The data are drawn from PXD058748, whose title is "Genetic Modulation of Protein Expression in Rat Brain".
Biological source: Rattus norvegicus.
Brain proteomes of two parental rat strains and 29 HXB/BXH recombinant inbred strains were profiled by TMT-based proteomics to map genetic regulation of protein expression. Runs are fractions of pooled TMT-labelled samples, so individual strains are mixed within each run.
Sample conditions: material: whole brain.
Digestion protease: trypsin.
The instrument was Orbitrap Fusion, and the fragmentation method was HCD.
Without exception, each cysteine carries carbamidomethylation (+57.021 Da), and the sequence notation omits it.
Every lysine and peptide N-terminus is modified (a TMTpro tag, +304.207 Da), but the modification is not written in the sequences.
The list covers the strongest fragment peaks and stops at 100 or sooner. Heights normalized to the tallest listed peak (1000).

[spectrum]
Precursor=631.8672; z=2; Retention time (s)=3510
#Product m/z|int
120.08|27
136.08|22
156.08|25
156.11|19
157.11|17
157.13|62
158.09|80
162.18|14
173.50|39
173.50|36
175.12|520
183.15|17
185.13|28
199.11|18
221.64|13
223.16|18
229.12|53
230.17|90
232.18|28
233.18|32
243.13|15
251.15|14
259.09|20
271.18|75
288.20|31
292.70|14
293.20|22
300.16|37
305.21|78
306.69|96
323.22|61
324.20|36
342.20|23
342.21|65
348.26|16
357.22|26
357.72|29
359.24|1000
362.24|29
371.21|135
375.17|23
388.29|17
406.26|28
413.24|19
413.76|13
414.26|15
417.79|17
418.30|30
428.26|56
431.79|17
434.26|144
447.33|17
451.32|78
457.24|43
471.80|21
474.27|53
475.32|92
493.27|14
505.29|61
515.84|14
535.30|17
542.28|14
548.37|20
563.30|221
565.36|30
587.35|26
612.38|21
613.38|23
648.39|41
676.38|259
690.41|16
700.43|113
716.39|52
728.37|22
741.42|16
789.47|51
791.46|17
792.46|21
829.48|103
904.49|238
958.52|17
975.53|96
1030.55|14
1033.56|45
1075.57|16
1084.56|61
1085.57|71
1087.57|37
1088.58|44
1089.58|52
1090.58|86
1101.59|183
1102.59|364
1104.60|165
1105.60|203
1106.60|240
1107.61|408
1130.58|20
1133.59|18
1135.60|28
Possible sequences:
  EEIIDAIR, about even
  EELIDAIR, about even
I/L variants: identical fragment masses.
Identified fragments for the first candidate:
| m/z | ion |
|---|---|
| 157.11 | y1-H2O |
| 157.13 | internal-AI-CO |
| 158.09 | y1-NH3 |
| 175.12 | y1 |
| 185.13 | internal-AI |
| 229.12 | internal-ID |
| 243.13 | internal-EI |
| 271.18 | y2-NH3 |
| 288.20 | y2 |
| 300.16 | internal-IDA |
| 305.21 | whole tag |
| 342.20 | internal-IID |
| 342.21 | y3-NH3 |
| 359.24 | y3 |
| 406.26 | a1 |
| 413.24 | internal-IIDA |
| 434.26 | b1 |
| 457.24 | y4-NH3 |
| 474.27 | y4 |
| 535.30 | a2 |
| 563.30 | b2 |
| 587.35 | y5 |
| 648.39 | a3 |
| 676.38 | b3 |
| 700.43 | y6 |
| 789.47 | b4 |
| 829.48 | y7 |
| 904.49 | b5 |
| 975.53 | b6 |